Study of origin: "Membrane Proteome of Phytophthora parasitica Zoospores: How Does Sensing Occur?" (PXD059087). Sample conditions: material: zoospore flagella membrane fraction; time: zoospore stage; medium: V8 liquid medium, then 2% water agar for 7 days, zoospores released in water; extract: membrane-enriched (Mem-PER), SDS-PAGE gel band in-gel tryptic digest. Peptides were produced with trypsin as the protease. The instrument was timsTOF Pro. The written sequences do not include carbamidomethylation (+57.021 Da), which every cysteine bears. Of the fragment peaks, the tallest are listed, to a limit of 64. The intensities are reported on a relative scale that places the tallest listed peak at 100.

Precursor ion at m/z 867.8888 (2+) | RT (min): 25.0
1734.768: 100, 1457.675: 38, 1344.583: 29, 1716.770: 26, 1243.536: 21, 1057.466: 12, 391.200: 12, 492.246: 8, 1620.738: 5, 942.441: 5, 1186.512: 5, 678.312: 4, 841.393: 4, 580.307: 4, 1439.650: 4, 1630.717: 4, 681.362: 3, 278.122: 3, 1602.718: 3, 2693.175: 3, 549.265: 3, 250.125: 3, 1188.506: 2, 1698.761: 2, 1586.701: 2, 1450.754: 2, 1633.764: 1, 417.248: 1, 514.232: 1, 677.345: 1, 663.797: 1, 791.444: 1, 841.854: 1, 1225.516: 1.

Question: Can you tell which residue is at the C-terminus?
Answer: Arginine [R].

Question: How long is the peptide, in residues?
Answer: The peptide is 14 residues long.

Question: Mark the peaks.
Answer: 417.25 -> y(3)+ +EIR, 580.31 -> y(4)+ +Y, 681.36 -> y(5)+ +T, 841.39 -> y(6)+ +C, 942.44 -> y(7)+ +T, 1057.47 -> y(8)+ +D, 1186.51 -> y(9)+ +E, 1243.54 -> y(10)+ +G, 1344.58 -> y(11)+ +T, 1457.68 -> y(12)+ +L, 1620.74 -> y(13)+ +Y, 391.20 -> b(3)+ +NYL, 492.25 -> b(4)+ +T, 549.27 -> b(5)+ +G, 678.31 -> b(6)+ +E, 1225.52 -> y(10)-H2O+, 663.80 -> y(11)-H2O++, 1439.65 -> y(12)-H2O+, 1602.72 -> y(13)-H2O+, 1734.77 -> precursor+

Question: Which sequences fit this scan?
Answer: NYLTGEDTCTYEIR, 0.99

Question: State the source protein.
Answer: Uncharacterized protein (L917_07372, W2LBF3), residues 175 to 188 (shared; other genes: 4).